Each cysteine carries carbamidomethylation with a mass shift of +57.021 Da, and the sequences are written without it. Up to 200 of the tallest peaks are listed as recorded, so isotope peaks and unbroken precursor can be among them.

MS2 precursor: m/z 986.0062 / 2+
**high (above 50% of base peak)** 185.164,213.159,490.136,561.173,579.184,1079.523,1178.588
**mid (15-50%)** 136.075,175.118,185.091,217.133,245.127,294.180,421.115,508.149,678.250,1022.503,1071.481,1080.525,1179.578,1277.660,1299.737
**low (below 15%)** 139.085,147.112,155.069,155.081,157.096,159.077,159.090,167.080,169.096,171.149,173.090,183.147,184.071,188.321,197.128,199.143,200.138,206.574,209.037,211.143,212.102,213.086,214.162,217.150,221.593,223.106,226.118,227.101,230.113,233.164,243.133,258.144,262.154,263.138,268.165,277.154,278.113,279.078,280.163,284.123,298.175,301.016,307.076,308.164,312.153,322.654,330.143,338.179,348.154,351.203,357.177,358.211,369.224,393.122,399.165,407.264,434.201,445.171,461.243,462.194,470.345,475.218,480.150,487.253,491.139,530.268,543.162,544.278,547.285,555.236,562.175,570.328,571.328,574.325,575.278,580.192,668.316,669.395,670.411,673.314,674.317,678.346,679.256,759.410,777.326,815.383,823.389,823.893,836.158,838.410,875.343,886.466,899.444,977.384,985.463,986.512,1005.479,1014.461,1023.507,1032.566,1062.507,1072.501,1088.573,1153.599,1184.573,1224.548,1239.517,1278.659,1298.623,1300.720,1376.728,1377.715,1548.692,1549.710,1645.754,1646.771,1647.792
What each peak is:
* 147.112 = y1 +K
* 294.180 = y2 +F
* 407.264 = y3 +L
* 570.328 = y4 +Y
* 669.395 = y5 +V
* 899.444 = y7 +DD
* 1014.461 = y8 +D
* 1071.481 = y9 +G
* 1184.573 = y10 +L
* 1298.623 = y11 +N
* 1548.692 = y13 +SY
* 1645.754 = y14 +P
* 823.389 = y14^2
* 213.159 = b2 +LV
* 277.154 = y2-NH3
* 185.164 = a2
* 280.163 = internal IPS-H2O
* 298.175 = internal IPS
* 330.143 = internal PSY-H2O
* 348.154 = internal PSY
* 462.194 = internal PSYN
* 575.278 = internal PSYNL
* 136.075 = immonium Y
* 214.162 = b2 iso1
* 571.328 = y4 iso1
* 823.893 = y14^2 iso1
* 1646.771 = y14 iso1
Suggested sequence: LVIPSYNLGDDDVYLFK
Estimated confidence: 0.99
Chemical formula: C93H139N19O28
Error: -3.0 ppm
Matched intensity: 23%
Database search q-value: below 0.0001
Protein: Putative Patatin-like phospholipase (NITMOv2_3043, A0A0K2GER8)
Protein positions: 122-138
Organism: Nitrospira moscoviensis
Apparently also in the isolation window: CYNSAVVVGPSGLLGCYR [z=2] - y1 175.118, y2 338.179, y4 555.236, y5 668.316, y9 1022.503, y10 1079.523, y11 1178.588, y12 1277.660, y13 1376.728

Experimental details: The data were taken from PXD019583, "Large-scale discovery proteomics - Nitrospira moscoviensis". Sample source (organism): Nitrospira moscoviensis. Sample conditions: run type: fraction series; strain: M-1; genome: NZ_CP011801.1; material: cells; medium: NOB mineral salts medium with nitrite; setting: membrane bioreactor, steady state; extract: soluble protein fraction, high pH reversed-phase fractionated; fraction: high pH fraction 6. Peptides were produced with trypsin as the protease. MS used: Q Exactive.